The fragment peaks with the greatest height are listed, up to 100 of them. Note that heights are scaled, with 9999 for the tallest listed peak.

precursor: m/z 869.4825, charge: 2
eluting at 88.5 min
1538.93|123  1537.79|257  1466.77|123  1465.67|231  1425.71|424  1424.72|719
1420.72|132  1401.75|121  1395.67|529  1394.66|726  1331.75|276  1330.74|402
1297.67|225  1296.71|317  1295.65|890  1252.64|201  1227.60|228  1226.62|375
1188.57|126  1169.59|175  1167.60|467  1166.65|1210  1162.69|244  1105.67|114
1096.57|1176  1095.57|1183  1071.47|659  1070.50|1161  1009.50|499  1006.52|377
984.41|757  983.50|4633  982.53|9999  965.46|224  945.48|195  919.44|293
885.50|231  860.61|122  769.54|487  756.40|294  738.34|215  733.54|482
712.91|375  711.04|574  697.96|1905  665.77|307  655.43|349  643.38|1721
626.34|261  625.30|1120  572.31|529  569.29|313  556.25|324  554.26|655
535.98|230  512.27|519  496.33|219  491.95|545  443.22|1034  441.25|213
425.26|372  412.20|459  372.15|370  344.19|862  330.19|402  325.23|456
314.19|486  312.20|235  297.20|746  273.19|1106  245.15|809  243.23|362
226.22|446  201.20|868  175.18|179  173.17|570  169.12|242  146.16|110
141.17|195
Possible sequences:
  SIIEEAIPMVTGPKPR | firm
Modifications: none
Precursor error: +0.5 ppm
Explained intensity: 59%
Cleavages seen: 10 of 15
Source protein: Vitellogenin 5 precursor (vtg5, A0A8M1N6R0)
Taxon: Danio rerio
Observed mass: 1736.950 Da
Peak annotations: 173.17: a2, 175.18: y1, 201.20: b2, 297.20: b3-17, 314.19: b3, 425.26: b4-18, 443.22: b4, 491.95: y9^2, 572.31: b5, 625.30: b6-18, 626.34: b6-18+i, 643.38: b6, 655.43: y6, 712.91: y13^2, 738.34: b7-18, 756.40: b7, 769.54: y14^2, 885.50: y8, 965.46: y9-17, 982.53: y9, 983.50: y9+i, 1095.57: y10, 1166.65: y11, 1167.60: y11+i, 1295.65: y12, 1296.71: y12+i, 1424.72: y13, 1425.71: y13+i, 1466.77: b14, 1537.79: y14, 1538.93: y14+i

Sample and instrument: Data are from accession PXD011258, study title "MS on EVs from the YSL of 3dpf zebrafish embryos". The sample under study is from Danio rerio. Conditions of this sample: material: extracellular vesicles. The digestion used trypsin. The peptide ions were fragmented by HCD; the mass spectrometer was LTQ Orbitrap. Low-resolution MS/MS; allow 0.5 m/z on fragment masses.